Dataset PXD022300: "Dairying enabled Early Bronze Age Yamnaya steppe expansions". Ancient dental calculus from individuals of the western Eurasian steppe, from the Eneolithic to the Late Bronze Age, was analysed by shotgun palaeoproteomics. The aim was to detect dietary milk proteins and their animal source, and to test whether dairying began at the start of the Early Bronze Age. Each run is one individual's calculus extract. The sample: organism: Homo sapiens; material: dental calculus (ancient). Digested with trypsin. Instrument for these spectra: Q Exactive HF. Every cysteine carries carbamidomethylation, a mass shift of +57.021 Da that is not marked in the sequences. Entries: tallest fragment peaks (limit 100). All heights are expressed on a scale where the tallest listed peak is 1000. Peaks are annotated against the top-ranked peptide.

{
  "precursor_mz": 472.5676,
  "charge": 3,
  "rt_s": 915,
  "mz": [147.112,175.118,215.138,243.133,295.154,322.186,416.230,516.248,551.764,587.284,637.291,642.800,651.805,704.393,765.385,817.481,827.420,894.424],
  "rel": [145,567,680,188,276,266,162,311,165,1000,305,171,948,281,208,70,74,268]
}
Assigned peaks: {"y10(2+)": 587.28, "y11(2+)": 651.81, "a2": 215.14, "y1": 175.12, "y8(2+)": 516.25, "y5": 637.29, "y7": 894.42, "y2": 322.19, "y6": 765.39, "b2": 243.13, "y11-H2O(2+)": 642.80, "y9(2+)": 551.76}
Peptide: IEAAHEKGEEFR 99%
Molecular formula: C61H94N18O21; Monoisotopic mass: 1414.6841 Da; Mass error: -2.2 ppm; Explained intensity: 83%; Bonds covered: 9 of 11; Measured neutral mass: 1414.681 Da; Order not fixed by the main ion series: G8-E10